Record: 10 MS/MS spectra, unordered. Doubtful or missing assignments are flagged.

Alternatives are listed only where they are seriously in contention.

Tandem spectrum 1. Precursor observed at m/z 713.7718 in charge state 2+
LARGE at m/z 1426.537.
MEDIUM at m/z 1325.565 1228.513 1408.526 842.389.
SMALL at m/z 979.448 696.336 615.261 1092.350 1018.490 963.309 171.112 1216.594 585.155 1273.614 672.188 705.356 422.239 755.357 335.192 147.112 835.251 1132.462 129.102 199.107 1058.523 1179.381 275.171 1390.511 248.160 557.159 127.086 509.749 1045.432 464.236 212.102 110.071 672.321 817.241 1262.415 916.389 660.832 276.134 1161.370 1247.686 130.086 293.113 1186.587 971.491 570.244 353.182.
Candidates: unknown
Measured neutral mass: 1425.529 Da

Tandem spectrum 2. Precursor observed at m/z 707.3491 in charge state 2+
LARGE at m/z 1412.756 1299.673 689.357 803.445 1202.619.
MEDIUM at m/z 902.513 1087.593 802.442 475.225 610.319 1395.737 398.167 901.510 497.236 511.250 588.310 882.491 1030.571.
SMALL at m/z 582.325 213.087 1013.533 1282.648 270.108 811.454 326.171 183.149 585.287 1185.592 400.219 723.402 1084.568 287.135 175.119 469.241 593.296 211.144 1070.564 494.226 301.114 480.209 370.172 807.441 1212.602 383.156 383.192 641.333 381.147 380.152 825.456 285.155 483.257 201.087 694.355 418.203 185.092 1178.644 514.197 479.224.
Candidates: {"EAEAMALLAEAER[+10.0083]": "favoured, 65%", "none of these": "outside chance, 35%"}
Measured neutral mass: 1412.684 Da
Peak identities: 882.491: y8, 1013.533: y9, 811.454: y7, 585.287: y5, 1084.568: y10, 383.156: b4-H2O, 201.087: b2, 514.197: b5-H2O

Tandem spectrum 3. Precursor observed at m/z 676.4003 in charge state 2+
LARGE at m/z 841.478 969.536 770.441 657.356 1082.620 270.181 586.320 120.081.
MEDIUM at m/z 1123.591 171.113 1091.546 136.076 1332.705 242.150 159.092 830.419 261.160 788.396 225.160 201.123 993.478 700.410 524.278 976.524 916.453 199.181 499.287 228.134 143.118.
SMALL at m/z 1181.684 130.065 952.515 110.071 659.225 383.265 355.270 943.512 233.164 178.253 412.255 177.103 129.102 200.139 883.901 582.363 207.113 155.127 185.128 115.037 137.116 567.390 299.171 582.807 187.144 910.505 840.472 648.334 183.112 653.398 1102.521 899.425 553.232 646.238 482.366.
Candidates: {"VAVLQALASTVNR[+10.0083]": "secure, 99%"}
Monoisotopic mass: 1350.7859 Da | Precursor mass error: +0.1 ppm | Bonds covered: 10 of 12 | Measured neutral mass: 1350.786 Da
Peak identities: 841.478: y8, 969.536: y9, 770.441: y7, 657.356: y6, 1082.620: y10, 270.181: b3, 586.320: y5, 171.113: b2, 242.150: int(LQ), 201.123: int(TV), 499.287: y4, 143.118: a2, 1181.684: y11, 952.515: y9-NH3, 383.265: b4, 355.270: a4, 412.255: int(AVLQ), 582.363: b6, 185.128: y1, 299.171: y2, 183.112: int(TV-H2O)

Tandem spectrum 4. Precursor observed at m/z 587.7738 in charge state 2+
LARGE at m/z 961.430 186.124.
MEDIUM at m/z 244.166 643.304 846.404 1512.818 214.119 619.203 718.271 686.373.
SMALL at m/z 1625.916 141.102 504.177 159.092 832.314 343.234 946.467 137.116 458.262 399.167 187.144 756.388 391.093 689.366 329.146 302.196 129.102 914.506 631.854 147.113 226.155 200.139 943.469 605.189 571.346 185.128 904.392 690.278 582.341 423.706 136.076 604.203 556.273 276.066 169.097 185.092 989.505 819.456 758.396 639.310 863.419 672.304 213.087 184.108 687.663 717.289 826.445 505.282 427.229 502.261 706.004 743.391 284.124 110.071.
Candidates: {"[+57.0215]-GVDC[+57.0215]DIDVPK": "uncertain, 60%", "none of these": "uncertain, 40%"}
Measured neutral mass: 1173.533 Da
Peak identities: 961.430: y8, 186.124: a2, 244.166: y2, 846.404: y7, 214.119: b2, 686.373: y6, 504.177: int(DC[+57.0215]DI), 832.314: b7, 343.234: y3, 458.262: y4, 391.093: int(DC[+57.0215]D), 329.146: b3, 129.102: y1-H2O, 147.113: y1, 226.155: y2-H2O, 571.346: y5, 423.706: y7^2, 604.203: b5, 276.066: int(DC[+57.0215]), 717.289: b6

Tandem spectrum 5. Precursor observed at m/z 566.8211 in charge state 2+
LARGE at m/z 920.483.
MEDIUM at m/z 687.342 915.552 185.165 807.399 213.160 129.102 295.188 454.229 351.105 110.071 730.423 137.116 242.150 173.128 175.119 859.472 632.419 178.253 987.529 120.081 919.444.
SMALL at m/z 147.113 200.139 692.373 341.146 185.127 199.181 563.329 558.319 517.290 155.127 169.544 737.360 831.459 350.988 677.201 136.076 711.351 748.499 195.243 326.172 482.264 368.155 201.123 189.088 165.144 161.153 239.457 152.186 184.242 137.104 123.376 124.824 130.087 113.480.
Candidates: {"VILDEGHAIR[+10.0083]": "secure, 99%"}
Monoisotopic mass: 1131.6276 Da | Precursor mass error: +0.1 ppm | Bonds covered: 6 of 9 | Measured neutral mass: 1131.628 Da
Peak identities: 920.483: y8, 185.165: a2, 807.399: y7, 213.160: b2, 110.071: imm H, 692.373: y6, 185.127: y1, 563.329: y5, 517.290: y9^2

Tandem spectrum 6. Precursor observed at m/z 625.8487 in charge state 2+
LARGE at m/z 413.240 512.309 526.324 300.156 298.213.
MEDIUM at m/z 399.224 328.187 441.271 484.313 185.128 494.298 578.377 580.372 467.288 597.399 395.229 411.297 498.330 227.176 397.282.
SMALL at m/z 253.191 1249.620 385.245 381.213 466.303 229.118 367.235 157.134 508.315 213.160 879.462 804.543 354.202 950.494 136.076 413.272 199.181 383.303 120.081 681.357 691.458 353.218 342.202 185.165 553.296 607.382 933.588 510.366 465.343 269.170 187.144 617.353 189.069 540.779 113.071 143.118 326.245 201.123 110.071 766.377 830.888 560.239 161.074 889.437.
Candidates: {"GMEELIPLVNK[+8.0142]": "uncertain, 60%", "none of these": "uncertain, 40%"}
Measured neutral mass: 1249.683 Da
Peak identities: 578.377: y5, 804.543: y7, 691.458: y6, 933.588: y8, 269.170: y2, 189.069: b2, 560.239: b5, 161.074: a2

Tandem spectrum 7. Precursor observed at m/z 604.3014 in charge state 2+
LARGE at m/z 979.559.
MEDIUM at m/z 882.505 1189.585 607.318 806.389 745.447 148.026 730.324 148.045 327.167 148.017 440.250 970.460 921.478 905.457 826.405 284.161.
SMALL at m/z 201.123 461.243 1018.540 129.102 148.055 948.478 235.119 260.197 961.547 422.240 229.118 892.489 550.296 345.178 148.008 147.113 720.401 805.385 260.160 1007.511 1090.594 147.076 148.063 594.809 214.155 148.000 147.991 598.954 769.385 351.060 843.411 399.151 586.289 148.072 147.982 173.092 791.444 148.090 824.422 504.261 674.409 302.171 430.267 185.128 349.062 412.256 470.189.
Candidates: {"EATDAIGHLDR[+10.0083]": "probable, 90%"}
Monoisotopic mass: 1206.5868 Da | Precursor mass error: +1.2 ppm | Bonds covered: 6 of 10 | Measured neutral mass: 1206.588 Da
Peak identities: 607.318: y5, 550.296: y4, 720.401: y6, 1007.511: y9, 399.151: b4-H2O, 173.092: a2, 791.444: y7, 504.261: y9^2, 185.128: y1, 470.189: b5-H2O

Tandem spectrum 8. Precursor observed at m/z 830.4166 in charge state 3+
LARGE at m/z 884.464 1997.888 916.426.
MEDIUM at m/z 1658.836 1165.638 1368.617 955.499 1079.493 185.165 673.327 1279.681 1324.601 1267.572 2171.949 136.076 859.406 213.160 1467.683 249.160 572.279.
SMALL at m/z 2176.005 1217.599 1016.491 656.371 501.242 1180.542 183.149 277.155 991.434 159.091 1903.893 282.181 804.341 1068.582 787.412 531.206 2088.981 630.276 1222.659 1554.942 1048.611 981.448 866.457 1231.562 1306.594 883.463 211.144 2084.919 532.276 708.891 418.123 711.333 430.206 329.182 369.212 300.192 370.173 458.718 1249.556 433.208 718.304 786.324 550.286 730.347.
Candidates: {"YLSSVSSQETQGGPLAPMTGTIEK[+8.0142]": "secure, 99%"}
Monoisotopic mass: 2488.2247 Da | Precursor mass error: +1.3 ppm | Bonds covered: 11 of 23 | Measured neutral mass: 2488.228 Da
Peak identities: 884.464: y8, 1165.638: y11, 955.499: y9, 1279.681: y13, 1324.601: b13, 1267.572: b12, 136.076: imm Y, 249.160: a2, 656.371: y6, 183.149: int(PL-CO), 277.155: b2, 282.181: int(PLA), 1068.582: y10, 787.412: y7, 1222.659: y12, 981.448: b9, 866.457: y8-H2O, 1306.594: b13-H2O, 211.144: int(PL), 532.276: b5-H2O, 433.208: b4-H2O, 550.286: b5

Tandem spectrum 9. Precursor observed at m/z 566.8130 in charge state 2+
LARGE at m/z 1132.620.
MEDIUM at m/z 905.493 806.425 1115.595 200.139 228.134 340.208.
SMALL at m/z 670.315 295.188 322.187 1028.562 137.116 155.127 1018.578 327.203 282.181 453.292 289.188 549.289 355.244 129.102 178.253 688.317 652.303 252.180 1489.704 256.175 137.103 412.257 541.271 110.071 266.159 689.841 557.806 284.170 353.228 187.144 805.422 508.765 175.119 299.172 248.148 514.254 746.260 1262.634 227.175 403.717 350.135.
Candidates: {"NLVK[+8.0142]EEQEK[+8.0142]": "secure, 99%"}
Monoisotopic mass: 1131.6107 Da | Precursor mass error: +0.7 ppm | Bonds covered: 7 of 8 | Measured neutral mass: 1131.611 Da
Peak identities: 1132.620: prec, 905.493: y7, 806.425: y6, 200.139: a2, 228.134: b2, 670.315: y5, 137.116: y1-H2O, 155.127: y1, 1018.578: y8, 327.203: b3, 652.303: y5-H2O, 541.271: y4, 266.159: y2-H2O, 557.806: prec-H2O^2, 284.170: y2, 403.717: y6^2

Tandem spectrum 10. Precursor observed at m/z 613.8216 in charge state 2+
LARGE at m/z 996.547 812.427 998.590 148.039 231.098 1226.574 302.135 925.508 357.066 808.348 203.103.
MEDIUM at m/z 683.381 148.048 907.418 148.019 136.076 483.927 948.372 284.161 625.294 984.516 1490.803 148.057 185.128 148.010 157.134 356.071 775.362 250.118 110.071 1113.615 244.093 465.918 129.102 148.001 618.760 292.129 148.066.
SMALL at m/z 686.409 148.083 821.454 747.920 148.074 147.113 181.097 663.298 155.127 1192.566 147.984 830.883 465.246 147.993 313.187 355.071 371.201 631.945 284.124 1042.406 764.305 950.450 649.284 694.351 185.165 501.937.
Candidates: {"TEALEALQSEK[+8.0142]": "secure, 99%"}
Monoisotopic mass: 1225.6281 Da | Precursor mass error: +0.4 ppm | Bonds covered: 6 of 10 | Measured neutral mass: 1225.629 Da
Peak identities: 996.547: y9, 812.427: y7, 231.098: b2, 302.135: b3, 925.508: y8, 203.103: a2, 683.381: y6, 155.127: y1, 313.187: int(ALQ), 371.201: y3, 284.124: b3-H2O

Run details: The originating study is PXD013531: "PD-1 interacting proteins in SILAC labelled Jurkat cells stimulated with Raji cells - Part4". Taxonomy: Homo sapiens. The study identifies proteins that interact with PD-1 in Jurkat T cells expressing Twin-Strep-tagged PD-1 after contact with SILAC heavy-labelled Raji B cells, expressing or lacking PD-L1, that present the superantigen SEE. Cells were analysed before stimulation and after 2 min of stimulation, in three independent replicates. Jurkat-PD-1-OST cells mixed with SILAC heavy (Lys8/Arg10) Raji cells plus SEE, lysed in n-dodecyl-β-maltoside, Strep-Tactin affinity purification, trypsin digestion; Orbitrap Fusion Lumos HCD data-dependent acquisition. Enzymatic digestion was performed using trypsin. The measurements were made on Orbitrap Fusion Lumos. Fragment peaks have been charge-reduced to 1+ wherever their charge could be determined.